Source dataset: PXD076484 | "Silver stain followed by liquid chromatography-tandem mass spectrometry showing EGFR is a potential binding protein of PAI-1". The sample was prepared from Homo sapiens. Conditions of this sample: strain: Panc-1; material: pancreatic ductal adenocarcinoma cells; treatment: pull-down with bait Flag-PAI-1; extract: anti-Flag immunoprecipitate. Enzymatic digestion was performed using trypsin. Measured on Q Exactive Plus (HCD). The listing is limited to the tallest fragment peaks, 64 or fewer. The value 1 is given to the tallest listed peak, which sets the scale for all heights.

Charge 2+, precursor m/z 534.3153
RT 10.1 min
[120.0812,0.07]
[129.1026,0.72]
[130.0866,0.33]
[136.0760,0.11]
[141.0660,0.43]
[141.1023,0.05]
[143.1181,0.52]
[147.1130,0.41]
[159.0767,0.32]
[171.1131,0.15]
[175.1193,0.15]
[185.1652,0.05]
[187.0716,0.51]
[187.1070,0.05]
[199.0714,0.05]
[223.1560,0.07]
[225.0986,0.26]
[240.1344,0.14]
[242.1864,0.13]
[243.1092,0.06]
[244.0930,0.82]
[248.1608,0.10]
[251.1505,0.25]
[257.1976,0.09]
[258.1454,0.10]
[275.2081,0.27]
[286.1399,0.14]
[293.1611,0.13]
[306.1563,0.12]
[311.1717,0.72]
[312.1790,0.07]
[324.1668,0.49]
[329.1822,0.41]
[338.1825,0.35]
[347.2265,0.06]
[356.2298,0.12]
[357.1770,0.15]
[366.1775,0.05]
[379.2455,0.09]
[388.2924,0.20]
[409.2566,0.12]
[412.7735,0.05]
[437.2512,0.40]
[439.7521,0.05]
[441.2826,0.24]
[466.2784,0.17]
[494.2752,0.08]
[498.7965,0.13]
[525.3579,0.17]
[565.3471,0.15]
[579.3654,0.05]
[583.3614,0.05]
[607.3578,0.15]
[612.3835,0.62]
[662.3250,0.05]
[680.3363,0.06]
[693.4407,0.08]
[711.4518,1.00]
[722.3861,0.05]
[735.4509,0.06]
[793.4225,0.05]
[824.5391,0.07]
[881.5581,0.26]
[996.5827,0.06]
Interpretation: QDISVHKLK
Conf.: 0.70
Also possible: QDISVHLKK (confidence 0.25)
The peaks leave doubt about the order of one residue pair.
Precursor neutral mass: 1066.616 Da
Ion assignments for the leading candidate:
y1 147.1130
y3 388.2924
y6 711.4518
y6++ 356.2298
y7 824.5391
y7++ 412.7735
b2 244.0930
b3 357.1770
b6 680.3363
y1-H2O 129.1026
y1-NH3 130.0866
y2-H2O 242.1864
y6-H2O 693.4407
y6-H2O++ 347.2265
b6-H2O 662.3250
a3 329.1822
int SVH-H2O 306.1563
int SVH 324.1668
int HKL 379.2455
int ISVH 437.2512